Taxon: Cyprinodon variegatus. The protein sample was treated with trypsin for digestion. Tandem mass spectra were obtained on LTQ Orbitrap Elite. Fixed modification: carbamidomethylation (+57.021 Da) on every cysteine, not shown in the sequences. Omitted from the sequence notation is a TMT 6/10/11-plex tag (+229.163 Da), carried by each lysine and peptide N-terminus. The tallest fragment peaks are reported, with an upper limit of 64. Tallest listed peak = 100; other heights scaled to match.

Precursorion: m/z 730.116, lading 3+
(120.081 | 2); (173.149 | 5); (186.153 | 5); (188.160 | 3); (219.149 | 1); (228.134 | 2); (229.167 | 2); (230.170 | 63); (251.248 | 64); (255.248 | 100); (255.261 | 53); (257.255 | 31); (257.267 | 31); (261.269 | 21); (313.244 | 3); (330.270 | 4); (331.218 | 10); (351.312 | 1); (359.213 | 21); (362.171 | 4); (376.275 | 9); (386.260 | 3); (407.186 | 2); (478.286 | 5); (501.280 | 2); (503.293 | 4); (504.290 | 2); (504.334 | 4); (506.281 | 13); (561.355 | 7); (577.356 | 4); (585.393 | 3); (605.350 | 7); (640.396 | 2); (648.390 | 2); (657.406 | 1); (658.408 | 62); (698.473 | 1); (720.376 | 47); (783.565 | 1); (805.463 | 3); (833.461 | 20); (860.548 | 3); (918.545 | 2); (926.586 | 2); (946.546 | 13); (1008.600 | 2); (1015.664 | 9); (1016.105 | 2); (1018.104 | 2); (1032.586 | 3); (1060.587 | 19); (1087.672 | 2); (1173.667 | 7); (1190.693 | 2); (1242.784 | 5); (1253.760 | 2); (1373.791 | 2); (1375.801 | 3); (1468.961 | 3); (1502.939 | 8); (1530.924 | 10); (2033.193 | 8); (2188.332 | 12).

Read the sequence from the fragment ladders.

The precursor's neutral mass is 2187.326 Da, given m/z 730.116 and charge 3+.

y ladder, read from the C-terminal end, beginning with water plus a proton (19.018):
y1 376.275: +357.257 = K(+229.16)
y2 504.334: +128.059 = Q
y3 561.355: +57.021 = G
y4 658.408: +97.053 = P
y5 1015.664: +357.256 = K(+229.16)
y7 1242.784: +227.120 = possibly A + R, or L/I + N, or Q + V (order not shown)
y9 1468.961: +226.177 = possibly L/I + L/I
Taking the last y ion from MH+ leaves 719.37 = a gap (residues unknown)

The b series goes from the N-terminus, and its starting value is a proton (1.007):
b1 359.213: +358.206 = E with the terminal +229.16
b2 506.281: +147.068 = F
b3 605.350: +99.069 = V
b4 720.376: +115.026 = D
b5 833.461: +113.085 = L/I
b6 946.546: +113.085 = L/I
b7 1060.587: +114.041 = N
b8 1173.667: +113.080 = L/I
b9 1530.924: +357.257 = K(+229.16)

The peptide that matches is EFVDLLNLKPGQK, with a calculated mass of 2187.324 Da. Caveat: nothing in these steps tells L from I.

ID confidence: almost certain, 99%
Peak identities: 120.08 F immonium, 230.17 whole tag, 331.22 a1, 359.21 b1, 362.17 int. FVD, 376.28 y1, 478.29 a2, 504.33 y2, 506.28 b2, 561.36 y3, 577.36 a3, 585.39 int. NLK, 605.35 b3, 640.40 y4-H2O, 658.41 y4, 698.47 int. LNLK, 720.38 b4, 805.46 a5, 833.46 b5, 918.55 a6, 946.55 b6, 1015.66 y5, 1032.59 a7, 1060.59 b7, 1173.67 b8, 1242.78 y7, 1468.96 y9, 1502.94 a9, 1530.92 b9, 2188.33 prec